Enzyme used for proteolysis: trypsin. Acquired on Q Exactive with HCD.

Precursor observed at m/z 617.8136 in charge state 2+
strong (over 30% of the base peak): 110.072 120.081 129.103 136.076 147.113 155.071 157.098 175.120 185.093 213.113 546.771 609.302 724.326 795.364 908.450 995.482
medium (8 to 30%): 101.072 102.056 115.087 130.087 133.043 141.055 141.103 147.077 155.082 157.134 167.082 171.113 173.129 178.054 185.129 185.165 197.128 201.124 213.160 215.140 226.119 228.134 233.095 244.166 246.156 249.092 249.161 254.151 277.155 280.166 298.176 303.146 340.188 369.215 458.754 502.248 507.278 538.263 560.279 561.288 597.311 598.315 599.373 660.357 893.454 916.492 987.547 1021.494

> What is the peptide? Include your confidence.
AAPSIADAYEAR
Reliability: secure, 99%

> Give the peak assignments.
175.12 -> y1, 246.16 -> y2, 538.26 -> y4, 609.30 -> y5, 724.33 -> y6, 795.36 -> y7, 908.45 -> y8, 995.48 -> y9, 546.77 -> y10 2+, 115.09 -> a2, 280.17 -> internal-PSI-H2O, 298.18 -> internal-PSI, 369.22 -> internal-APSI, 102.06 -> imm(E), 136.08 -> imm(Y)

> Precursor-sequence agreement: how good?
The deviation from the calculated m/z of 617.8068 is +11.1 ppm.

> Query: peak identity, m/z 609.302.
The ion y5 accounts for m/z 609.302: the last 5 residues (AYEAR), charge 1+.

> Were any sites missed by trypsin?
It has none.

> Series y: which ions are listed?
y1, y2, y4, y5, y6, y7, y8, y9 and y10.